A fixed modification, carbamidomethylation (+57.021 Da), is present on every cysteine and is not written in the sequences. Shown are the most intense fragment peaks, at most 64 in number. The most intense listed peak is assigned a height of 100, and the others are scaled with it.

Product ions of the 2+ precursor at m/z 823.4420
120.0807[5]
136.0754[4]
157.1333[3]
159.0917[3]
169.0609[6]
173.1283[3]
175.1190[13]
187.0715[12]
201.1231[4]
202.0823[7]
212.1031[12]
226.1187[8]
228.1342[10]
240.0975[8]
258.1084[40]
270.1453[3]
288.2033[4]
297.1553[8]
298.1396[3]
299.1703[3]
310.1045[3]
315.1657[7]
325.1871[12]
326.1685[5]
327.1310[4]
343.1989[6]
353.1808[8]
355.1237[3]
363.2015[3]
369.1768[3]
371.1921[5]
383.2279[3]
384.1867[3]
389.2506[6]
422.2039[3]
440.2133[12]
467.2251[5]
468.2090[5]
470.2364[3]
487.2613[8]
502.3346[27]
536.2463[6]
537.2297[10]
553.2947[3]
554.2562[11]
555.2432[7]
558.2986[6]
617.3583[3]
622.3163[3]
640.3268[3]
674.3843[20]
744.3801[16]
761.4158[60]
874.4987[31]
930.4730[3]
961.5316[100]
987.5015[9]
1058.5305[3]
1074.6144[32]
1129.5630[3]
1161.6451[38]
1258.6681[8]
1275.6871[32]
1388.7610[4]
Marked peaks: 169.0609 (b2-H2O), 173.1283 (internal SL-CO), 175.1190 (y1), 187.0715 (b2), 201.1231 (internal SL), 202.0823 (internal NS), 228.1342 (internal LN), 240.0975 (b3-H2O), 258.1084 (b3), 288.2033 (y2), 297.1553 (internal LNS-H2O), 299.1703 (internal ALN), 315.1657 (internal LNS), 343.1989 (a4), 353.1808 (b4-H2O), 371.1921 (b4), 389.2506 (y3), 467.2251 (b5-H2O), 468.2090 (b5-NH3), 502.3346 (y4), 554.2562 (b6-H2O), 555.2432 (b6-NH3), 617.3583 (y5), 674.3843 (y6), 761.4158 (y7), 874.4987 (y8), 961.5316 (y9), 1074.6144 (y10), 1161.6451 (y11), 1258.6681 (y12-NH3), 1275.6871 (y12)
Likeliest peptide: EGALNSLSISGDLTLR
Confidence in the match: 99%
Modified residues: none
Theoretical neutral mass: 1644.8683 Da
Explained intensity: 75%
Protein's organism: Verticillium dahliae
Neutral mass: 1644.869 Da

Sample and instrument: Material from Verticillium dahliae JR2 was analysed. Sample details: strain: JR2; material: mycelium; medium: potato dextrose medium; time: 5 days growth; extract: GFP-Trap pull-down eluate. Enzyme: trypsin. Instrument of acquisition: Q Exactive HF. Peaks come from MaxQuant's processed lists, in which most multiply charged fragments are given as 1+.